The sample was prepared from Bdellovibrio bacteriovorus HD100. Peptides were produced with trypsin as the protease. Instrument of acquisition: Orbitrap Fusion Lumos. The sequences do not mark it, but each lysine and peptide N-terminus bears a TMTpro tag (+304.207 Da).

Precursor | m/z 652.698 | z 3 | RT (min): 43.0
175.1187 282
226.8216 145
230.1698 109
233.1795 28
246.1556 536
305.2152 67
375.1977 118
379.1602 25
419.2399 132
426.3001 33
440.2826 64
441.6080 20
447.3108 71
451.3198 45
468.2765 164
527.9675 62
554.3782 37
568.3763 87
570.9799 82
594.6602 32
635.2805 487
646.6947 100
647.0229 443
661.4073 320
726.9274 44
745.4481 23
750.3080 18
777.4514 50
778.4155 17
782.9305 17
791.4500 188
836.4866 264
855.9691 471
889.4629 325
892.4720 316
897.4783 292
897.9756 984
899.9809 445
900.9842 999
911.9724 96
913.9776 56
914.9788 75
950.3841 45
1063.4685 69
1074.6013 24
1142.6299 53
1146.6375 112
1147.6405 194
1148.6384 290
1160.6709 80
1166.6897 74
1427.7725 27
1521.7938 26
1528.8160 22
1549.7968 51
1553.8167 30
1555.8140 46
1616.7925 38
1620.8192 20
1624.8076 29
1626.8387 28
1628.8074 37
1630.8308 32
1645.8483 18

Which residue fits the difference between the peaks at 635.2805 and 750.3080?
Measured gap 115.0275 versus residue mass 115.0269: a match to aspartate (D).

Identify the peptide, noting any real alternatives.
KRIEADMEEAR
Estimated confidence: confident, 99%

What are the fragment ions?
246.1556 → y2
635.2805 → y5
855.9691 → b9^2
647.0229 → precursor-NH3^3
661.4073 → b6^2
175.1187 → y1
791.4500 → b8^2
375.1977 → y3
646.6947 → precursor-H2O^3
568.3763 → b4^2
447.3108 → b2^2
1063.4685 → y9
305.2152 → whole tag
950.3841 → y8
726.9274 → b7^2
750.3080 → y6
782.9305 → b8-NH3^2

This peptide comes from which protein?
Disulfide interchange protein (Bd0789, Q6MPQ8), residues 212 to 222.

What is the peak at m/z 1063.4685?
mz=1063.4685; ion=y9; description=the last 9 residues (IEADMEEAR), charge 1+

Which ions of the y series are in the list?
y1, y2, y3, y5, y6, y8 and y9.

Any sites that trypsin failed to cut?
Missed after K1 and R2; count 2.